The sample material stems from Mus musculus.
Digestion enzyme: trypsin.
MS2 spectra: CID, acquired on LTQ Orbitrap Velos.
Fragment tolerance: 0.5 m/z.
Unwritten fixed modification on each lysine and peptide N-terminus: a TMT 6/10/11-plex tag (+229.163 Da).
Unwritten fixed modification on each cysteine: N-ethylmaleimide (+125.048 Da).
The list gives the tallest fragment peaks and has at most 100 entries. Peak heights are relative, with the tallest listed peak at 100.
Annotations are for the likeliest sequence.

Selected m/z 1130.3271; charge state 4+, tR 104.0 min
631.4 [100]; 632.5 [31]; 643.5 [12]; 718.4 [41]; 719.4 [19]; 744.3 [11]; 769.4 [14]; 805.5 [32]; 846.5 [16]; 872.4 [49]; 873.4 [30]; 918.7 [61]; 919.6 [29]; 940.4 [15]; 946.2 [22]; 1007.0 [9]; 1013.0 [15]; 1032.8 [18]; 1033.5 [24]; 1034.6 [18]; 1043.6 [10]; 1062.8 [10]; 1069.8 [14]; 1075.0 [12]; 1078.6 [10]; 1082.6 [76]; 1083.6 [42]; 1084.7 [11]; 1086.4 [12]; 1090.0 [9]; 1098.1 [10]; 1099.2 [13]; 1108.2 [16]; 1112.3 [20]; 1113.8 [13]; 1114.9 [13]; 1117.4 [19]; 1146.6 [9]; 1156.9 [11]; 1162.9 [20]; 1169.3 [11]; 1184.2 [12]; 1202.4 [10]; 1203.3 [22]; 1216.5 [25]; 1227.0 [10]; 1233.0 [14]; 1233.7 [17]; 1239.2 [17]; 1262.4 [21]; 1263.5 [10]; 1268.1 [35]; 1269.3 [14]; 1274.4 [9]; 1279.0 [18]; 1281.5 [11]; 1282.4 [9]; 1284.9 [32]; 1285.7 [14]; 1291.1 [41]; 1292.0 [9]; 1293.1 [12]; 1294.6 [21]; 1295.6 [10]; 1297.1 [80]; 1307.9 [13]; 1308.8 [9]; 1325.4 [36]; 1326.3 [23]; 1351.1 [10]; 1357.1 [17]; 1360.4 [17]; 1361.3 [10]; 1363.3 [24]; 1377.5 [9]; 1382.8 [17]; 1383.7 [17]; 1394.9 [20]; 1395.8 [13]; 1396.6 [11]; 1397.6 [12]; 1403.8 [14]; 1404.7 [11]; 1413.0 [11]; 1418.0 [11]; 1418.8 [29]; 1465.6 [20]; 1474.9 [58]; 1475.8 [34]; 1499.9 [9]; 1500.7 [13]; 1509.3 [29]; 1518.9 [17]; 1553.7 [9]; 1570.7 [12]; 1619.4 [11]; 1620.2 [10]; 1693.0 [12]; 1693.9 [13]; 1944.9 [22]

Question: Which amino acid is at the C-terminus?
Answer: Lysine, written K.

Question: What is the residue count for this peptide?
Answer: Number of residues: 36.

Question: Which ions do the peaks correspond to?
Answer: y(4) 631.4; y(4) M+1 632.5; y(5) 718.4; y(5) M+1 719.4; y(6) 805.5; b(6) 872.4; b(6) M+1 873.4; b(13)++ 918.7; b(15)++ 1032.8; y(7) 1033.5; y(7) M+1 1034.6; b(8) 1082.6; b(8) M+1 1083.6; b(18)++ 1169.3; y(9) 1281.5; y(9) M+1 1282.4; b(10) 1294.6; b(10) M+1 1295.6; b(21)++ 1325.4; b(22)++ 1382.8; b(24)++ 1474.9; y(12)-NH3 1553.7; y(12) 1570.7; b(27)++ 1619.4; b(28)++ 1693.0; b(32)++ 1944.9

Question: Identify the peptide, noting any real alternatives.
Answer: {"NEGITQPLPDSPKPMGTDQAIDALSSDFTCSSPTGK": 0.99}

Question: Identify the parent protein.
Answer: Calpastatin (Cast, P51125), residues 293 to 328.

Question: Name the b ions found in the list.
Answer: b6, b8, b10, b13, b15, b18, b21, b22, b24, b27, b28 and b32.